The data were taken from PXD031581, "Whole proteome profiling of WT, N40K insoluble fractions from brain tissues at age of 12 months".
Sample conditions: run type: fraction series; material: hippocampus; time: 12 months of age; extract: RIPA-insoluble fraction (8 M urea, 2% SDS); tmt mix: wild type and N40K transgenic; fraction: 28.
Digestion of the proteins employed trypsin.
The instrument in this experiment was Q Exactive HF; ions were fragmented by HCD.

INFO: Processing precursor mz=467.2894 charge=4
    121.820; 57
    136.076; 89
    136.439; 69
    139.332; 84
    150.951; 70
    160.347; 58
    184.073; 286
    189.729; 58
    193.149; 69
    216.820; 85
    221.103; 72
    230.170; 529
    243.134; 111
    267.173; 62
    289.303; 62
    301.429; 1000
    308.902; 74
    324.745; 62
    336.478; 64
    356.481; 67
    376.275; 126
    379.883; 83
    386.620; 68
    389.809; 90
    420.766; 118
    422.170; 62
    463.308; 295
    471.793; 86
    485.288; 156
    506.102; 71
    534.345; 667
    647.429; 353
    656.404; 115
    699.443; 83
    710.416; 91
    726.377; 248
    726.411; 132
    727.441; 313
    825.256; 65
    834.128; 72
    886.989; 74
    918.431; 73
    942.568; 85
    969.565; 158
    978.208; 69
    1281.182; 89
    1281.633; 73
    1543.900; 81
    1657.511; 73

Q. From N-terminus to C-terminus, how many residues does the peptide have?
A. Number of residues: 14.

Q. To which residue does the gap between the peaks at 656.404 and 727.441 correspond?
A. Taking the difference yields 71.037, in agreement with alanine (A), residue mass 71.037.

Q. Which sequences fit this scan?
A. (tmt)-RAGAAALEHLLASK(tmt)
Match probability: 99%

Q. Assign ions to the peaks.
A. 376.275 = y1, 463.308 = y2, 534.345 = y3, 647.429 = y4, 656.404 = b5, 727.441 = b6, 420.766 = b7++, 969.565 = b8, 485.288 = b8++, 710.416 = b6-NH3, 699.443 = a6, 230.170 = intact tag

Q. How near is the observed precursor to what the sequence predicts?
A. Computed m/z 467.2886, giving +1.7 ppm error.